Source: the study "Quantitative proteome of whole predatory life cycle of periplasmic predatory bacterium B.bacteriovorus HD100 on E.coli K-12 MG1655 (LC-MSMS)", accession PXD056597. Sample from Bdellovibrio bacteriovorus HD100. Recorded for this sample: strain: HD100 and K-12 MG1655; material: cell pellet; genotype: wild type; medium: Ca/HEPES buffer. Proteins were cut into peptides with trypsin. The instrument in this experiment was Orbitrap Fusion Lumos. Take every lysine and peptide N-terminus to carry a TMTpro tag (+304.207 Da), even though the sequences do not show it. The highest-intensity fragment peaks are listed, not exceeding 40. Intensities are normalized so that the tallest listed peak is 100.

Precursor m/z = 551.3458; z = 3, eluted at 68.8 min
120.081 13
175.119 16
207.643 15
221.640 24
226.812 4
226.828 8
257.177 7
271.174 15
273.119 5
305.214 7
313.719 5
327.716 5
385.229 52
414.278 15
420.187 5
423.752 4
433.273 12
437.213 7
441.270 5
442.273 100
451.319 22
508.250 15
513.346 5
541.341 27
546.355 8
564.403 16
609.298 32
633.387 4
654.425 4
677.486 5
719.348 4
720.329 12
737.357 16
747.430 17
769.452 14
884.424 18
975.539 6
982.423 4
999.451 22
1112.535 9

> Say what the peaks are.
intact tag: 305.214
b1+: 433.273
y1+: 451.319
b2+: 546.355
y2+: 564.403
b3+: 633.387
y3+: 677.486
b4+: 747.430
b6+: 975.539

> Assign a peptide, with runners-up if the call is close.
1. QISNVEILK [99%]